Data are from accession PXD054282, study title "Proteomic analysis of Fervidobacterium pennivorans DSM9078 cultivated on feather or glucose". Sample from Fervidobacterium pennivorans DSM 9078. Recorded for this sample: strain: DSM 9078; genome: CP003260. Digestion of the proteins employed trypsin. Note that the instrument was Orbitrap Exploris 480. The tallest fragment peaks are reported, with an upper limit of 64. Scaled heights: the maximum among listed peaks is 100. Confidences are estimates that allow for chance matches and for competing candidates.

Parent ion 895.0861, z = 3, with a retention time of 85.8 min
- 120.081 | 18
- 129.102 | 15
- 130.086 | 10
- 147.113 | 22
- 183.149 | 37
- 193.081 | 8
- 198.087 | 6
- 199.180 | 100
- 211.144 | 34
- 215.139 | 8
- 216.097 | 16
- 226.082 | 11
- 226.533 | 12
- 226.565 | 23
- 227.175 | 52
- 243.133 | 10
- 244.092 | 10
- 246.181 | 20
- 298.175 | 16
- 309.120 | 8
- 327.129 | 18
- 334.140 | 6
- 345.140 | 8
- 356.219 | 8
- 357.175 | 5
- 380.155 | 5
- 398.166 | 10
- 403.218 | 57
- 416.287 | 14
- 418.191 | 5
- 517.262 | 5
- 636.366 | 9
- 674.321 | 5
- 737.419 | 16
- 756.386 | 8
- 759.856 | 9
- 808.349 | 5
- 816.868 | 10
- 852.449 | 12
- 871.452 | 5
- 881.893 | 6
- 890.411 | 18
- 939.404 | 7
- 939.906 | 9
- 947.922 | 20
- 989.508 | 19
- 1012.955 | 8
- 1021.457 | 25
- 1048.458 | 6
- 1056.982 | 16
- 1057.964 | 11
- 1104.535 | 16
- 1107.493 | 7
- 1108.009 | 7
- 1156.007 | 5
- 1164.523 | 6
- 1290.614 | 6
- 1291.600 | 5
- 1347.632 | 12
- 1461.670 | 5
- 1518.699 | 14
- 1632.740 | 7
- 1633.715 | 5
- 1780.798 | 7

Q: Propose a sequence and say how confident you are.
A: LLENTAFDFNGNGWDHDTGYGLVK
Confidence: 99%

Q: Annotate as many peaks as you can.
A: 120.081 is F immonium, 129.102 is y1-H2O, 130.086 is y1-NH3, 147.113 is y1, 198.087 is internal-NT-H2O, 199.180 is a2, 215.139 is internal-LE-CO, 216.097 is internal-NT, 226.082 is internal-EN-H2O, 227.175 is b2, 243.133 is internal-LE, 244.092 is internal-EN, 246.181 is y2, 327.129 is internal-ENT-H2O, 334.140 is internal-AFD, 345.140 is internal-ENT, 356.219 is b3, 357.175 is internal-LEN, 416.287 is y4, 636.366 is y6, 674.321 is y12++, 737.419 is y7, 759.856 is y14++, 816.868 is y15++, 852.449 is y8, 881.893 is y16-NH3++, 890.411 is y16++, 939.404 is y17-NH3++, 939.906 is y17-NH3++ M+1, 947.922 is y17++, 989.508 is y9, 1012.955 is y18-NH3++, 1021.457 is y18++, 1048.458 is y19-NH3++, 1056.982 is y19++, 1104.535 is y10, 1107.493 is y20++, 1156.007 is y21-NH3++, 1164.523 is y21++, 1290.614 is y11, 1347.632 is y12, 1461.670 is y13, 1518.699 is y14, 1632.740 is y15

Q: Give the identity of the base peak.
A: The peak at m/z 199.180 is a2: the first 2 residues (LL), charge 1+, minus CO.

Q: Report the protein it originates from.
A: Fervidolysin (fls, Q93LQ6), residues 437 to 460.

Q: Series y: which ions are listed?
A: y1, y2, y4, y6, y7, y8, y9, y10, y11, y12, y13, y14, y15, y16, y17, y18, y19, y20 and y21.

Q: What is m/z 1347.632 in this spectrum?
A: The ion at m/z 1347.632 is y12, corresponding to the last 12 residues (GWDHDTGYGLVK), charge 1+.